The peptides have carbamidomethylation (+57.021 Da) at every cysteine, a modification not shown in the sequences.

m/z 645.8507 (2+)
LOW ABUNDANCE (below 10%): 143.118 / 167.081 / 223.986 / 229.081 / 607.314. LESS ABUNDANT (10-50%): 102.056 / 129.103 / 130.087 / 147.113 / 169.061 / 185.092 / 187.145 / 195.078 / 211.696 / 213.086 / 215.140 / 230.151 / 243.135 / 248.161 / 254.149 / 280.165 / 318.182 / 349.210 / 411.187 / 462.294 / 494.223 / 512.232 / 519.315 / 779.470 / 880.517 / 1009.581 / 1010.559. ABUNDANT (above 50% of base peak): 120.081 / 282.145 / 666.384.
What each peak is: {"y1+": 147.113, "y2+": 248.161, "y3+": 349.210, "y4+": 462.294, "y5+": 519.315, "y6+": 666.384, "y7+": 779.470, "y8+": 880.517, "b2+": 169.061, "b3+": 282.145, "b4+": 411.187, "b5+": 512.232, "y1-H2O+": 129.103, "y1-NH3+": 130.087, "y2-H2O+": 230.151, "b5-H2O+": 494.223, "b6-H2O+": 607.314, "a3+": 254.149, "int TL-CO": 187.145, "int TL": 215.140, "int LE": 243.135, "int LFG": 318.182, "Imm-E": 102.056, "Imm-F": 120.081}
Best match: AN[Ammonia-loss]LETLFGLTTK
Posterior probability: 0.75
Not ruled out: other (0.25)

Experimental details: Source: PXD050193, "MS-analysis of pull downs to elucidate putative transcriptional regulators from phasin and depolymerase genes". This sample is of Cupriavidus necator H16 origin. Sample conditions: strain: Re2058/pCB113 (derived from H16); material: promoter pull-down eluate from crude protein extract; medium: mineral salts medium with canola oil and urea; treatment: promoter DNA pull-down. Digested with trypsin. Spectra from Q Exactive HF. The software merged each recognised isotope cluster into one peak at charge 1.